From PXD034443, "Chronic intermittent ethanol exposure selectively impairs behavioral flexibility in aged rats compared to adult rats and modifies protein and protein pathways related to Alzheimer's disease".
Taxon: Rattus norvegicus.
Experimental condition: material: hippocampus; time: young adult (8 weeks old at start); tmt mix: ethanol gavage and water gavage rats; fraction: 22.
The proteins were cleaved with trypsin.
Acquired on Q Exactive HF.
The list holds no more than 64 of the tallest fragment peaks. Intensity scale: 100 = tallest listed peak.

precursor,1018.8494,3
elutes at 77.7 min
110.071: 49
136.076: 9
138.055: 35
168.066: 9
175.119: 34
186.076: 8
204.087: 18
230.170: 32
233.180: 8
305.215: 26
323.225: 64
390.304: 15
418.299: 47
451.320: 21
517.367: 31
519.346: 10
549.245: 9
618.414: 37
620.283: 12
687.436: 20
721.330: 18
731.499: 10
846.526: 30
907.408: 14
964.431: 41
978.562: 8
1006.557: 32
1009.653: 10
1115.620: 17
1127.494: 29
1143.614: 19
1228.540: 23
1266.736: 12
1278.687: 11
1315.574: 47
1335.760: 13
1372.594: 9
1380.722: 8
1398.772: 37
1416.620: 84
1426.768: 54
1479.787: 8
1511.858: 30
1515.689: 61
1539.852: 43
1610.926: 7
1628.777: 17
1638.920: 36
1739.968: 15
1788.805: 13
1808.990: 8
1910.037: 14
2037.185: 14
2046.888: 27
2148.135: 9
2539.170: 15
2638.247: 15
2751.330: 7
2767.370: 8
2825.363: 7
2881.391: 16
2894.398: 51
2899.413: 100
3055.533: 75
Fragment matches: y12 at 1315.574, y13 +T at 1416.620, b1 +[+304.2071]-L at 418.299, b2 +V at 517.367, b3 +T at 618.414, b14 at 1638.920, b15 +T at 1739.968, b17 +GL at 1910.037, a1 at 390.304, a14 at 1610.926, H immonium at 110.071, whole tag at 305.215
Top candidate: [+304.2071]-LVTHTVATSAQPGATGLNEGEGDPWLE
Certainty: 60%